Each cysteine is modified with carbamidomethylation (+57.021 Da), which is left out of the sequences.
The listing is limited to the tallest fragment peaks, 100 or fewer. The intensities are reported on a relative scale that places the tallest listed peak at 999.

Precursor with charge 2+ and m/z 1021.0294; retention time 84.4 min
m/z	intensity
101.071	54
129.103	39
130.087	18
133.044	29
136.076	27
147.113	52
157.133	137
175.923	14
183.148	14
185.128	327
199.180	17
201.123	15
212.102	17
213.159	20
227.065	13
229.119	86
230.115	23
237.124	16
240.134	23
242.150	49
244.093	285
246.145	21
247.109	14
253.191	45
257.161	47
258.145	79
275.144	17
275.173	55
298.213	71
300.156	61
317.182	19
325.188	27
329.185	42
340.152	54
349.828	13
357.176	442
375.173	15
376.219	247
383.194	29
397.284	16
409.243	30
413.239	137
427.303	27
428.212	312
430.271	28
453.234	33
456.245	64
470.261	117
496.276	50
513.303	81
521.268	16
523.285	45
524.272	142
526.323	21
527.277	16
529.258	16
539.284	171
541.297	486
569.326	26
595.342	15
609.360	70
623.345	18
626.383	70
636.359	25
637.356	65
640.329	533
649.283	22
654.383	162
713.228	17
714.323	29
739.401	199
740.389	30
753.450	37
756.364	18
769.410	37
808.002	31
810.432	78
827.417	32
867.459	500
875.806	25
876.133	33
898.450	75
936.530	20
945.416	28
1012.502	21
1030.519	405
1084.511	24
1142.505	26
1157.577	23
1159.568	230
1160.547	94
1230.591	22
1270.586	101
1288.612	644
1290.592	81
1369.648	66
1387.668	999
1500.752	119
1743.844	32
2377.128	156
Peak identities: y1 +K (147.113) | y2 +Q (275.173) | y3 +T (376.219) | y4 +Y (539.284) | y5 +T (640.329) | y6 +V (739.401) | y7 +A (810.432) | y8 +G (867.459) | y9 +Y (1030.519) | y10 +E (1159.568) | y11 +E (1288.612) | y12 +V (1387.668) | y13 +I (1500.752) | y15 +DQ (1743.844) | b2 +IA (185.128) | b3 +I (298.213) | b4 +D (413.239) | b5 +Q (541.297) | b6 +I (654.383) | b7 +V (753.450) | y1-H2O (129.103) | y1-NH3 (130.087) | y2-H2O (257.161) | y2-NH3 (258.145) | y4-H2O (521.268) | y11-H2O (1270.586) | y12-H2O (1369.648) | b5-H2O (523.285) | b5-NH3 (524.272) | b6-NH3 (637.356) | b10-NH3 (1157.577) | a2 (157.133) | a5 (513.303) | a6 (626.383) | prec-NH3++ (1012.502) | int. VT (201.123) | int. TQ-H2O (212.102) | int. IV (213.159) | int. ID (229.119) | int. TQ (230.115) | int. QI (242.150) | int. DQ (244.093) | int. AID (300.156) | int. GAVT (329.185) | int. IDQ (357.176) | int. AIDQ (428.212) | int. DQIV (456.245) | int. IDQI (470.261) | imm(Q) (101.071) | imm(Y) (136.076)
Sequences that fit:
#1 IAIDQIVEEYGAVTYTQK	99%
Modified residues: none
Elemental formula: C92H145N21O31
Calculated mass: 2040.0415 Da
Precursor mass error: +1.3 ppm
Share of listed intensity explained: 84%
From protein: AT18705p (NEST:bs17h08, Q9V3G9)
Protein positions: 171-188
Organism: Drosophila melanogaster
Measured neutral mass: 2040.044 Da

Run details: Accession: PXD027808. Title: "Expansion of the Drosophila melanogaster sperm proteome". The sample material stems from Drosophila melanogaster. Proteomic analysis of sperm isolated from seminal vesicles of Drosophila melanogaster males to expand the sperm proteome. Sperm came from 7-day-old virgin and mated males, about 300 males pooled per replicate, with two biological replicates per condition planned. Conditions of this sample: strain: w1118; material: sperm from seminal vesicles; time: 7 days old; medium: cornmeal medium. Cleaved with trypsin. Data were collected on Q Exactive.